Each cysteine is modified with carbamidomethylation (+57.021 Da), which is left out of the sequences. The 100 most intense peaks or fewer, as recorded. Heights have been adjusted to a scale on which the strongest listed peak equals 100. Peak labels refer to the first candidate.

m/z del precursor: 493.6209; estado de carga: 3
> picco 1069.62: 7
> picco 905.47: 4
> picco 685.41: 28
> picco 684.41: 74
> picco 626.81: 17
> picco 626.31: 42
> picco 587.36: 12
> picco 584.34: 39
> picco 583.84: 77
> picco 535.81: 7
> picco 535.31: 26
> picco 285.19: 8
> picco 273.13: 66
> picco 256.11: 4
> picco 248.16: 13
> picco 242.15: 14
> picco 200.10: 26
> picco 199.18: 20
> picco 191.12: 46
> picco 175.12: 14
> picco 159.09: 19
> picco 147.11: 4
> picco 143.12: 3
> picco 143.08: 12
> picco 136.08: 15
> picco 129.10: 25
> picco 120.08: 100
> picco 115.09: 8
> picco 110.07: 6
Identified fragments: 110.07 (immonium H); 115.09 (a2); 136.08 (immonium Y); 143.08 (b2); 175.12 (y1); 200.10 (b3); 242.15 (int(AGL)); 535.31 (y9^2); 535.81 (y9^2 isotope); 583.84 (y10^2); 584.34 (y10^2 isotope); 1069.62 (y9)
First choice: AAGLPPYSHLALLR
Confidence in the match: fairly confident, 90%
Close rivals: n/a
Theoretical neutral mass: 1477.8405 Da
Mass error: +0.2 ppm
Bond coverage: 5 of 13
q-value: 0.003
Observed mass: 1477.841 Da
Order taken from the database: P6-L13

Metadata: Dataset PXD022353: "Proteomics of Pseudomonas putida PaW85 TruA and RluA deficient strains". The sample derives from Pseudomonas putida KT2440. Experimental condition: strain: PaW85 (KT2440 isogenic); material: whole cells; genotype: wild type; medium: M9 glucose + casamino acids; time: mid-log phase. Proteolysis: trypsin. Measured on LTQ Orbitrap XL.